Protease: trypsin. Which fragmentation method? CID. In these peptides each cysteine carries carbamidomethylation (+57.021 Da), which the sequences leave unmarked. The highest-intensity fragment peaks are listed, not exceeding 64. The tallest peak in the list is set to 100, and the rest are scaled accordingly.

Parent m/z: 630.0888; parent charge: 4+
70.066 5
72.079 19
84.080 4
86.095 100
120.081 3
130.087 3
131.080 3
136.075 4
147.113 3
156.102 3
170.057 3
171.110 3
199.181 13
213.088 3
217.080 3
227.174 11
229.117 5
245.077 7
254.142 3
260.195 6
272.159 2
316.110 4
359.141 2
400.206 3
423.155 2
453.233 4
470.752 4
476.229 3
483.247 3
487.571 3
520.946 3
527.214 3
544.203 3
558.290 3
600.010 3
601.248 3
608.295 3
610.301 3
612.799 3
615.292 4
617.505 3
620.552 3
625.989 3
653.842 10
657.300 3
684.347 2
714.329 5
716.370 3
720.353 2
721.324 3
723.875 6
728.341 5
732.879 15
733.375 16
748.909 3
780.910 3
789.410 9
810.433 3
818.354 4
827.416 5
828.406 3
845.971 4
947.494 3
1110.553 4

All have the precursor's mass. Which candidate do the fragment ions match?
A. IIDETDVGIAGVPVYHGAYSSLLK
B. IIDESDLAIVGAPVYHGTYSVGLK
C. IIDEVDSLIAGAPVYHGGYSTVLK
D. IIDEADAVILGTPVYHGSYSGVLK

D: IIDEADAVILGTPVYHGSYSGVLK.

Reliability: 0.99
Identified fragments:
- 86.10: imm. L/I
- 72.08: imm. V
- 733.38: y14^2+i
- 732.88: y14^2
- 199.18: a2
- 227.17: b2
- 653.84: y12^2
- 789.41: y15^2
- 245.08: DE internal
- 723.88: y14-18^2
- 260.20: y2
- 70.07: imm. P
- 827.42: b8
- 728.34: b7
- 229.12: ID internal
- 136.08: imm. Y
- 84.08: imm. K-17
- 453.23: b4-18
- 845.97: y16^2
- 316.11: DEA internal
- 1110.55: y10
- 810.43: y8
- 171.11: AV internal
- 947.49: y9
- 147.11: y1
- 217.08: DE-28 internal
- 780.91: y15-17^2
- 130.09: y1-17
- 657.30: b6
- 272.16: LGT internal